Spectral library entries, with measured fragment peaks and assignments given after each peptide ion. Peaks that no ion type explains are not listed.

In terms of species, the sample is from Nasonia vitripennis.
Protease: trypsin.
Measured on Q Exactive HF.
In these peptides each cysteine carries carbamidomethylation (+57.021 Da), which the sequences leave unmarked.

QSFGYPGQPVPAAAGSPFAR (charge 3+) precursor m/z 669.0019
175.119 33 y1
240.135 72 int(PAA)
283.139 253 int(PGQ)
311.170 37 int(PAAA)
380.192 34 y8-NH3^2+
403.159 43 b4-NH3
472.752 118 y10^2+
479.259 53 int(PGQPV)
490.274 51 y4
555.251 31 a5
565.236 61 b5-H2O
566.226 41 b5-NH3
577.306 56 y5
583.249 113 b5
634.329 129 y6
705.365 113 y7
776.403 135 y8
837.383 39 a8
848.360 59 b8-NH3
865.382 200 b8
944.492 999 y10
1140.615 70 y12
Confidence in the match: very high